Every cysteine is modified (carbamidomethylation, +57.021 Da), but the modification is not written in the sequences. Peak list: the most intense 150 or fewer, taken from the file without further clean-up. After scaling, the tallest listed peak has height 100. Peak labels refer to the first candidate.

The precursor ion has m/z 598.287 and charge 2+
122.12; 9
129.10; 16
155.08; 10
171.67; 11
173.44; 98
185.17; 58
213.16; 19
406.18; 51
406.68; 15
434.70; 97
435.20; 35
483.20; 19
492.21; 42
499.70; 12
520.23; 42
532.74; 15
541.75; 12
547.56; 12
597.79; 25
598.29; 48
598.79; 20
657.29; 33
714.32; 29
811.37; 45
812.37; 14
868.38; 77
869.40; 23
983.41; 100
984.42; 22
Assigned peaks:
520.23	y4
657.29	y5 +H
714.32	y6 +G
811.37	y7 +P
406.18	y7²⁺
868.38	y8 +G
434.70	y8²⁺
983.41	y9 +D
492.21	y9²⁺
541.75	y10²⁺ +V
213.16	b2 +LV
483.20	y9-H2O²⁺
532.74	y10-H2O²⁺
185.17	a2
598.29	precursor²⁺
155.08	int(GP)
406.68	y7²⁺+i
435.20	y8²⁺+i
598.79	precursor²⁺+i
812.37	y7+i
984.42	y9+i
Match: LVDGPGHCQGR (confidence 0.99)
Elemental formula: C48H78N18O16S | Bonds covered: 7 of 10 | Protein: CD5 antigen-like (Cd5l, Q9QWK4) | Species: Mus musculus

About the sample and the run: In terms of species, the sample is from Mus musculus. The sample: material: testis lysate; treatment: SLX/SLXL1 antibody immunoprecipitation. Proteins were proteolysed with trypsin. Peptide fragmentation: HCD.